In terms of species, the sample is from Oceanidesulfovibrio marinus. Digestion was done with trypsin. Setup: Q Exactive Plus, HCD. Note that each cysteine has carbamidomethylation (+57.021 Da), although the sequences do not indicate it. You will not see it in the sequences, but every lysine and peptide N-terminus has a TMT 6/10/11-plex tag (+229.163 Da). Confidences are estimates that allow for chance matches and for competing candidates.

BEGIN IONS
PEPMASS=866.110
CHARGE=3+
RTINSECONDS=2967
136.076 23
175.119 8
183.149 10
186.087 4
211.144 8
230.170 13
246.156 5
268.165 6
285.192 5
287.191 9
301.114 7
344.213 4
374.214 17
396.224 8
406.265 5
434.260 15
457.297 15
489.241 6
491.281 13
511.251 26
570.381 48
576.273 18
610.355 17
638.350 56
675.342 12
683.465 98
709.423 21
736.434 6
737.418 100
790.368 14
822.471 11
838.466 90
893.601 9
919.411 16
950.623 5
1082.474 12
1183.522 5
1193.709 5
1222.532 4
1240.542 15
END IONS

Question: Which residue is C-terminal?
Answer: Arginine [R].

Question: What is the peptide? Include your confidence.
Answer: NLIIPLGQDYGTYEDVSDQAR
Estimated confidence: very strong, 99%

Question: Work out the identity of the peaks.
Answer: 175.119 = y1; 246.156 = y2; 374.214 = y3; 489.241 = y4; 576.273 = y5; 675.342 = y6; 790.368 = y7; 919.411 = y8; 1082.474 = y9; 1183.522 = y10; 1240.542 = y11; 344.213 = b1; 457.297 = b2; 570.381 = b3; 683.465 = b4; 893.601 = b6; 950.623 = b7; 1193.709 = b9; 1222.532 = y11-H2O; 183.149 = IP-CO internal; 186.087 = GQ internal; 211.144 = IP internal; 268.165 = PLG internal; 301.114 = GQD internal; 396.224 = PLGQ internal; 511.251 = PLGQD internal; 136.076 = imm Y; 230.170 = intact tag

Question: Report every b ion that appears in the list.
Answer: b1, b2, b3, b4, b6, b7 and b9.

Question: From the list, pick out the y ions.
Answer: y1, y2, y3, y4, y5, y6, y7, y8, y9, y10 and y11.